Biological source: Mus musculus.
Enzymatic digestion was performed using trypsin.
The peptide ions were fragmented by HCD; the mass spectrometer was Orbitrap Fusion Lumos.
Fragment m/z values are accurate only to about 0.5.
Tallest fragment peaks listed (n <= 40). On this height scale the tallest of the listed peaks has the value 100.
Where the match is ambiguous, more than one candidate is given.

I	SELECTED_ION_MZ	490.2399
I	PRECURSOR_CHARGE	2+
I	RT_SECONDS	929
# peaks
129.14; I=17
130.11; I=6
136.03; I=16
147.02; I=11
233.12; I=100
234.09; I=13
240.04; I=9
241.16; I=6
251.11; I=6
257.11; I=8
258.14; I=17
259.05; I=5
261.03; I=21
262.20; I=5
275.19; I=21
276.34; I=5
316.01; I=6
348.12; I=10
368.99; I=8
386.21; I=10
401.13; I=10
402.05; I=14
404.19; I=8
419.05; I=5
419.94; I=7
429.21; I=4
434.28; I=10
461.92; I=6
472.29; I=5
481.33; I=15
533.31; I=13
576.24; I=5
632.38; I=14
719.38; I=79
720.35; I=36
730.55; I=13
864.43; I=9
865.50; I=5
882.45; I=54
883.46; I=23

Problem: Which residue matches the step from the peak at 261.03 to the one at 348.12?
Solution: Between the peaks lies a gap of 87.09, matching serine (S), for which the residue mass is 87.03.

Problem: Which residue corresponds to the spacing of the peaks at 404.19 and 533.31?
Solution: The gap comes to 129.12. The residue that fits is glutamate (E), residue mass 129.04.

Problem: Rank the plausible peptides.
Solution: PYSVEEQK
Certainty: secure

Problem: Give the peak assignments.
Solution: 129.14 y1-H2O, 136.03 imm. Y, 147.02 y1, 233.12 a2, 257.11 y2-H2O, 258.14 y2-NH3 or y4-H2O 2+, 261.03 b2, 275.19 y2, 348.12 b3, 386.21 y3-H2O, 404.19 y3, 429.21 b4-H2O, 481.33 parent-H2O 2+, 533.31 y4, 576.24 b5, 632.38 y5, 719.38 y6, 720.35 y6 isotope, 864.43 y7-H2O, 882.45 y7, 883.46 y7 isotope

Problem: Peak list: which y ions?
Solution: y1, y2, y3, y4, y5, y6 and y7.